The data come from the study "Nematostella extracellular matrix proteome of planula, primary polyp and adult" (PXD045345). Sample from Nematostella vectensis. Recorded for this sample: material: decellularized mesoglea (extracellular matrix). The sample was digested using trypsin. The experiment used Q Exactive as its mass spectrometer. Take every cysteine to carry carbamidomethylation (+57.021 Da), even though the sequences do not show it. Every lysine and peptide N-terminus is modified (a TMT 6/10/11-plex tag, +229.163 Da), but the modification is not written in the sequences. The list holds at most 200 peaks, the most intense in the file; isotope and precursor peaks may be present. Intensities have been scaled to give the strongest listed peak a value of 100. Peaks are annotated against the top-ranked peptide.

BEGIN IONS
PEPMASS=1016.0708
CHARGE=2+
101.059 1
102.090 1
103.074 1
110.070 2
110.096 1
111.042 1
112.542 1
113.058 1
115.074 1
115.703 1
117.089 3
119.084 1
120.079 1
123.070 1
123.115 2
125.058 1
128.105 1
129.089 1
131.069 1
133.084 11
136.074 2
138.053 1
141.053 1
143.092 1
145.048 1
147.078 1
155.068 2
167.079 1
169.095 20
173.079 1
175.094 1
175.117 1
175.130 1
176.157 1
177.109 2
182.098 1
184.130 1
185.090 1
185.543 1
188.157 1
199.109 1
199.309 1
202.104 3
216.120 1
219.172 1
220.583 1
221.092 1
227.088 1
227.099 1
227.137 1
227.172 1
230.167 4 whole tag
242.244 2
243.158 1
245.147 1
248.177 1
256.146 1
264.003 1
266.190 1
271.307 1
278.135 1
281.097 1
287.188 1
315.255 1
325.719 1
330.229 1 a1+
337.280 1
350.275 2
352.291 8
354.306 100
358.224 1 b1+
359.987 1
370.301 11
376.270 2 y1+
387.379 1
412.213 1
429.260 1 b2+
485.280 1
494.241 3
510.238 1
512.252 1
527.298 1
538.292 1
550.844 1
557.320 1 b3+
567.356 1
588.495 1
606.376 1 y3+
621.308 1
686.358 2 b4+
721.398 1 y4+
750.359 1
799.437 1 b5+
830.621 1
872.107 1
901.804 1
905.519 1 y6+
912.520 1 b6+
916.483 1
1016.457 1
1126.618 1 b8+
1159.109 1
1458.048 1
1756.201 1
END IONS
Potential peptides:
#1 QAQEIIVDLADMVK (prob. 0.65)
#2 something else (prob. 0.35)
Measured neutral mass: 2030.127 Da